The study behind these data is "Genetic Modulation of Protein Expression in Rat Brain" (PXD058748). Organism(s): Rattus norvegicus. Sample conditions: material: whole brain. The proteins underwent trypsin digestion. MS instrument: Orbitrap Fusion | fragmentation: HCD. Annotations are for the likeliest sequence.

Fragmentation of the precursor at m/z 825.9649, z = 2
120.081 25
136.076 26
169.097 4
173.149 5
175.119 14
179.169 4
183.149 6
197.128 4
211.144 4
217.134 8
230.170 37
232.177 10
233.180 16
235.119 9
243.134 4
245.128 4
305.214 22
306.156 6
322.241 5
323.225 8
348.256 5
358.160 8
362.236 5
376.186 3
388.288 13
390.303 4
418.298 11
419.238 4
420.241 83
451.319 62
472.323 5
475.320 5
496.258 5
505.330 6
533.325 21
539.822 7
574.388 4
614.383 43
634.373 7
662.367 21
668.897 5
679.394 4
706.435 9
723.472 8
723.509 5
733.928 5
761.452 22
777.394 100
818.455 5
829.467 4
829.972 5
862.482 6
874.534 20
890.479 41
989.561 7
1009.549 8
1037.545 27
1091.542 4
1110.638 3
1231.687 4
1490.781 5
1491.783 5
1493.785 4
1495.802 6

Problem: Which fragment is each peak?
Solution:
120.081	imm(F)
136.076	imm(Y)
243.134	LE internal
305.214	cleaved tag
358.160	LED internal
376.186	DLF internal
420.241	b1
451.319	y1
505.330	a2
533.325	b2
614.383	y2
634.373	a3
662.367	b3
761.452	y3
777.394	b4
862.482	a5
874.534	y4
890.479	b5
989.561	y5
1009.549	a6
1037.545	b6
1231.687	y7

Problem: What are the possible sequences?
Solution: (tmtpro)-DLEDLFYK(tmtpro)
ID confidence: very high

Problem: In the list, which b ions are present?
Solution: b1, b2, b3, b4, b5 and b6.

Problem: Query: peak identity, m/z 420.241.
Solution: The signal at m/z 420.241 is annotated b1: the first residue (D), charge 1+.

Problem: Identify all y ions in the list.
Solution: y1, y2, y3, y4, y5 and y7.